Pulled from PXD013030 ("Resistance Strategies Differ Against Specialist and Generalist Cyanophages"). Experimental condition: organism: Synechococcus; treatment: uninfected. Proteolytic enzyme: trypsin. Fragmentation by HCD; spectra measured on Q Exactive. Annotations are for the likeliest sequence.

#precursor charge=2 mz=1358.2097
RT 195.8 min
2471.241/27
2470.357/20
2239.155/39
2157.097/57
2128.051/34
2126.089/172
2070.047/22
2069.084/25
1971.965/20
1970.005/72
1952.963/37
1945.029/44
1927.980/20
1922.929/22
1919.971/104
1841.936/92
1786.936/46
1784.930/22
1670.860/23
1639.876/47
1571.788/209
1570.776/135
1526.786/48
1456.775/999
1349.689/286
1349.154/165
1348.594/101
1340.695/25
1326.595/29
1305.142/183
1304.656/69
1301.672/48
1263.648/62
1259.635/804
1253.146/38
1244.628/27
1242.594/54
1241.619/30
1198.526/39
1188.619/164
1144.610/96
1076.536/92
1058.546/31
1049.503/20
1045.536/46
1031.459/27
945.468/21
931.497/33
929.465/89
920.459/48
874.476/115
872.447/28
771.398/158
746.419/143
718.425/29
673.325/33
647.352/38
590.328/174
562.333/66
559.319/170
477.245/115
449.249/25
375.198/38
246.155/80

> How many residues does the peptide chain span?
The peptide has 26 residues.

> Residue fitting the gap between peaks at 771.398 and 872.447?
A residue mass of 101.048, that of threonine (T), matches the observed gap of 101.049.

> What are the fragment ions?
246.155 -> y2 +AR | 375.198 -> y3 +E | 559.319 -> y5 +AI | 771.398 -> y7 +PD | 872.447 -> y8 +T | 929.465 -> y9 +G | 1076.536 -> y10 +F | 1456.775 -> y14 | 1571.788 -> y15 +D | 1670.860 -> y16 +V | 1784.930 -> y17 +N | 1841.936 -> y18 +G | 1970.005 -> y19 +Q | 2126.089 -> y21 +GV | 2239.155 -> y22 +I | 1188.619 -> y23++ +H | 1253.146 -> y24++ +E | 1301.672 -> y25++ +P | 477.245 -> b4 | 590.328 -> b5 +I | 647.352 -> b6 +G | 746.419 -> b7 +V | 874.476 -> b8 +Q | 931.497 -> b9 +G | 1045.536 -> b10 +N | 1144.610 -> b11 +V | 1259.635 -> b12 +D | 1526.786 -> b15 +PGL | 1639.876 -> b16 +L | 1786.936 -> b17 +F | 1945.029 -> b19 +GT | 2157.097 -> b21 +PD | 1952.963 -> y19-NH3 | 1244.628 -> y24-NH3++ | 1241.619 -> b12-H2O | 1927.980 -> b19-NH3 | 449.249 -> a4 | 562.333 -> a5 | 718.425 -> a7 | 1349.689 -> precursor-NH3++

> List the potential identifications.
LPEHIGVQGNVDPGLLFGTPDAIEAR - 99%